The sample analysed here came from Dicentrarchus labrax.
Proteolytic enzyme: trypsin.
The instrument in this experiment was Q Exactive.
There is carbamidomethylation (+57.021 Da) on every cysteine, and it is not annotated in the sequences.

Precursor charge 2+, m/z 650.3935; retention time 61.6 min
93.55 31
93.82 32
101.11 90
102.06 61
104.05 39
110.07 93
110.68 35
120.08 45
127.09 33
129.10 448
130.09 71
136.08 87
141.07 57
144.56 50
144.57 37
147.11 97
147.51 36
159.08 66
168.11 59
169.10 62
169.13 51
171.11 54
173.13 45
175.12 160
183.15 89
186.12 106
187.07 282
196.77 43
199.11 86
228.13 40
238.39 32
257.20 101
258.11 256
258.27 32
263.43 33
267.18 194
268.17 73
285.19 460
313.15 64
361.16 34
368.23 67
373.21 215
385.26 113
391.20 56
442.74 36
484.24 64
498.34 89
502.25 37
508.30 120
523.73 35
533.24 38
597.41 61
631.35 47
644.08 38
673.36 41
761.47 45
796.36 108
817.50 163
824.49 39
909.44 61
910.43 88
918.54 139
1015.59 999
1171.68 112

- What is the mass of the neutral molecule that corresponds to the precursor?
  1298.772 Da, the result of (m/z minus 1.00728) times 2.

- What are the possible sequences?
  1. KGVPTGYVLPIR, probability 99%

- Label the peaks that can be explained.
  101.11 [a1+], 136.08 [immonium Y], 141.07 [int TG-H2O], 159.08 [int TG], 168.11 [b2-H2O+], 169.10 [b2-NH3+], 171.11 [int PT-CO], 175.12 [y1+], 186.12 [b2+], 199.11 [int PT], 257.20 [a3+], 267.18 [b3-H2O+], 268.17 [b3-NH3+], 285.19 [b3+], 368.23 [y3-NH3+], 385.26 [y3+], 498.34 [y4+], 508.30 [y9++], 597.41 [y5+], 631.35 [int PTGYVL], 817.50 [y7+], 918.54 [y8+], 1015.59 [y9+], 1171.68 [y11+]

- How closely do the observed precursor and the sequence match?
  We calculate m/z 650.3928, so the error is +1.1 ppm.